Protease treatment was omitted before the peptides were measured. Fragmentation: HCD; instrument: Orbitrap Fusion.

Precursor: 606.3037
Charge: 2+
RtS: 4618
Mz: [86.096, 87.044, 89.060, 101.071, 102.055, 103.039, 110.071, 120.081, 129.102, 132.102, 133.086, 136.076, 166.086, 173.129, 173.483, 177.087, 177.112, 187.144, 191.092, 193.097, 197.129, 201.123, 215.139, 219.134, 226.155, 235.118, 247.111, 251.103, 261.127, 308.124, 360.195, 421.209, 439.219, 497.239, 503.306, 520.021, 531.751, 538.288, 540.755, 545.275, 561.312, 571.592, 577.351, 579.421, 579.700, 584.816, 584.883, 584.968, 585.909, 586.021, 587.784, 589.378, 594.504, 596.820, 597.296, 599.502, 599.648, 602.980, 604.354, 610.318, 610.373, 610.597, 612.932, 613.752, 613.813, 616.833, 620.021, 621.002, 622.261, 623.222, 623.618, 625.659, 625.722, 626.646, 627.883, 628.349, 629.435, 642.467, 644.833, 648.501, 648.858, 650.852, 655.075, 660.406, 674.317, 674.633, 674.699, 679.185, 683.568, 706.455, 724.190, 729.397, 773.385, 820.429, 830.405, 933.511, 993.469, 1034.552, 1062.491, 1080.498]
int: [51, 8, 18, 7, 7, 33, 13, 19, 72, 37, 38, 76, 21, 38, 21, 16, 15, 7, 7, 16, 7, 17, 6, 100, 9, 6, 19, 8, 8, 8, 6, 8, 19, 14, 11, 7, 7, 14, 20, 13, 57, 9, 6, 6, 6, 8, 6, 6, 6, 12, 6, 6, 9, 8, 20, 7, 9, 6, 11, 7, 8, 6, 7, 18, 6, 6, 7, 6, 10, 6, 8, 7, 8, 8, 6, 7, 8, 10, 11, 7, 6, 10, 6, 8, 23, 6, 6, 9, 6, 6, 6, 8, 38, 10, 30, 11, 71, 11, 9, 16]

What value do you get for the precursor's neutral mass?
The value is 1210.593 Da, the product of (m/z − 1.00728) and 2.

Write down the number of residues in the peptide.
Its length is 11 residues.

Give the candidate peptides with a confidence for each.
VM[Oxidation]LGQEVGYSI (prob. 0.99)

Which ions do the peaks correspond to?
* 132.10 = y1
* 219.13 = y2
* 439.22 = y4
* 538.29 = y5
* 247.11 = b2
* 360.20 = b3
* 545.28 = b5
* 674.32 = b6
* 773.39 = b7
* 830.41 = b8
* 993.47 = b9
* 1080.50 = b10
* 201.12 = y2-18
* 421.21 = y4-18
* 610.32 = b6-64
* 1062.49 = b10-18
* 597.30 = p-18^2
* 308.12 = internal-GYS
* 86.10 = imm. L/I
* 101.07 = imm. Q
* 102.06 = imm. E
* 136.08 = imm. Y